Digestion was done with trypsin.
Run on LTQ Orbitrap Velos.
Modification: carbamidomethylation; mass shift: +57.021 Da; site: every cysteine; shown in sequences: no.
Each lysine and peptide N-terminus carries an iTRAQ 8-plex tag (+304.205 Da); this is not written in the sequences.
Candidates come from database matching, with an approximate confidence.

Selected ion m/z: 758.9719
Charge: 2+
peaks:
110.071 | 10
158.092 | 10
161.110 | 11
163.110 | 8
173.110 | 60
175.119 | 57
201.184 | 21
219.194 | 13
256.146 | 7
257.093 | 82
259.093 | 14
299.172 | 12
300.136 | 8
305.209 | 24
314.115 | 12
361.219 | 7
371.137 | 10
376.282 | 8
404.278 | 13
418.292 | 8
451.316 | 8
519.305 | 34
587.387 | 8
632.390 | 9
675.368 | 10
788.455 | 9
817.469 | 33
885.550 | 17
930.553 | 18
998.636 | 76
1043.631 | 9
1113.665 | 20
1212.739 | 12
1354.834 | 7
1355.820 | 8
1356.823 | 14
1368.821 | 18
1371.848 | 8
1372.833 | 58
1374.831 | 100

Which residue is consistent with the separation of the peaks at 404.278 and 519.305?
Subtraction gives 115.027, which matches the residue mass of aspartate (D) (115.027).

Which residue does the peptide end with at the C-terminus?
R, arginine.

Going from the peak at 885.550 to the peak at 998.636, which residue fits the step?
The two peaks differ by 113.086; this matches leucine or isoleucine (L/I), residue mass 113.084.

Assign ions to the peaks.
158.092 y1-NH3, 175.119 y1, 299.172 int(IGQ), 361.219 y3, 376.282 a1, 404.278 b1, 519.305 b2, 587.387 y5, 632.390 b3, 817.469 b5, 885.550 y8, 930.553 b6, 998.636 y9, 1043.631 b7, 1113.665 y10

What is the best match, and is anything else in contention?
VDIGQILISVR
Confidence: 0.99

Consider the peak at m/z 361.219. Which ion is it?
Ion y3 is the peak at m/z 361.219: the last 3 residues (SVR), charge 1+.

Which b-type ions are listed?
b1, b2, b3, b5, b6 and b7.

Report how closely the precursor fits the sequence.
Calculated m/z: 758.9718; error: +0.1 ppm.